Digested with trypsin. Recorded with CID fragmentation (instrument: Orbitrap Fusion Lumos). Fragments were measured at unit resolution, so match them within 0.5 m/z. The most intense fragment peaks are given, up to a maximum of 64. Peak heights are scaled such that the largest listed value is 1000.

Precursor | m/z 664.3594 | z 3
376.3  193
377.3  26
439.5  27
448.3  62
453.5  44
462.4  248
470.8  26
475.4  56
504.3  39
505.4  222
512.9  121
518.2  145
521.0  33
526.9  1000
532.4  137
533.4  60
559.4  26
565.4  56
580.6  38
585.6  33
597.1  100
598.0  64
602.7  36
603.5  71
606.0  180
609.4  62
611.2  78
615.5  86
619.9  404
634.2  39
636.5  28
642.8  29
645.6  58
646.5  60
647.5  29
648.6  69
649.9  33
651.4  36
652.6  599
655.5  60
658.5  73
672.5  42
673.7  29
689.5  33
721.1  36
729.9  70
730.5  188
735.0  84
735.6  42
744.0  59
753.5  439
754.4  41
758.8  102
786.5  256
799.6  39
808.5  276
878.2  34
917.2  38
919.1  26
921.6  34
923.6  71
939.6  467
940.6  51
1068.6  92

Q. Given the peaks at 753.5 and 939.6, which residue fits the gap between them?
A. The gap equals 186.1 and corresponds to tryptophan (W), which has a residue mass of 186.1.

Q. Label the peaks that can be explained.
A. y(1) at 376.3 | y(2) at 505.4 | y(3) at 652.6 | y(4) at 753.5 | y(5) at 939.6 | y(6) at 1068.6 | y(7)^2 at 603.5 | b(3) at 559.4 | b(4) at 672.5 | b(5) at 786.5 | b(6) at 923.6 | b(6)^2 at 462.4 | b(7)^2 at 526.9 | b(8)^2 at 619.9 | b(10)^2 at 744.0 | y(5)-H2O at 921.6 | b(10)-H2O^2 at 735.0 | y(4) iso1 at 754.4 | y(5) iso1 at 940.6

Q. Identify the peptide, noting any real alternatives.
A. [TMT6plex]-EISLNHEWTFEK[TMT6plex]
ID confidence: confident
Also possible: none found

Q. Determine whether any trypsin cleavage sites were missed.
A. It has none.

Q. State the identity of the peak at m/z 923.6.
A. Peak m/z 923.6 -> b(6): the first 6 residues (EISLNH), charge 1+.

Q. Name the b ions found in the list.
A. b3, b4, b5, b6, b7, b8 and b10.